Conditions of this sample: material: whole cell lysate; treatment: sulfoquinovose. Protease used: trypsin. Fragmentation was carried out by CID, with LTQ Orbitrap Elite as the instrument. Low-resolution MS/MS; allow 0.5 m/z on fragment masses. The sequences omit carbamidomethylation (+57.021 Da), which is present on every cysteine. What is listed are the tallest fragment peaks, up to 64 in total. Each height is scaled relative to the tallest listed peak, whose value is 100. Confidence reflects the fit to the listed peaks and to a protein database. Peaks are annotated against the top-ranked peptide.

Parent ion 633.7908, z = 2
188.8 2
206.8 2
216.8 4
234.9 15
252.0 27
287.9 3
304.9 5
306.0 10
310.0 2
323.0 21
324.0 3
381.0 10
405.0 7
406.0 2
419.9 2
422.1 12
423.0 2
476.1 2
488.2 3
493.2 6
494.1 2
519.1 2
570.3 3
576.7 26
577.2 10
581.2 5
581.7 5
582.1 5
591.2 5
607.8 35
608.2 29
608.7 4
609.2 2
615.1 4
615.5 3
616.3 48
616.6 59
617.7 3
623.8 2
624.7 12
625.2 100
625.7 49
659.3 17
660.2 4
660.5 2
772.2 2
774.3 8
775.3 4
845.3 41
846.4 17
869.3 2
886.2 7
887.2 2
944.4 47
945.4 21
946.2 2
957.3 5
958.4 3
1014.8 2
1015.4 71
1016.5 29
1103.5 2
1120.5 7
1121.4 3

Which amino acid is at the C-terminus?
It is lysine (K).

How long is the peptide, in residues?
The peptide has 11 residues.

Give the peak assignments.
310.0 [y2], 381.0 [y3], 659.3 [y5], 774.3 [y6], 845.3 [y7], 944.4 [y8], 1015.4 [y9], 576.7 [y10^2], 252.0 [b2], 323.0 [b3], 422.1 [b4], 493.2 [b5], 608.2 [b6], 886.2 [b8], 957.3 [b9], 1120.5 [b10], 234.9 [b2-17], 306.0 [b3-17], 405.0 [b4-17], 476.1 [b5-17], 591.2 [b6-17], 869.3 [b8-17], 625.2 [parent-18^2], 625.7 [parent-17^2], 406.0 [b4-17 M+1], 423.0 [b4 M+1], 494.1 [b5 M+1], 660.2 [y5 M+1], 775.3 [y6 M+1], 846.4 [y7 M+1], 887.2 [b8 M+1], 945.4 [y8 M+1], 958.4 [b9 M+1], 1016.5 [y9 M+1], 1121.4 [b10 M+1]

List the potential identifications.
{"NHAVADYDAYK": "99%"}

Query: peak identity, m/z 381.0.
The signal at m/z 381.0 is annotated y3: the last 3 residues (AYK), charge 1+.

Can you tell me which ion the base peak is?
That's parent-18^2 at m/z 625.2, in other words the whole peptide after loss of water.

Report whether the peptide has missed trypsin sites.
The peptide contains none.

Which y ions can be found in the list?
y2, y3, y5, y6, y7, y8, y9 and y10.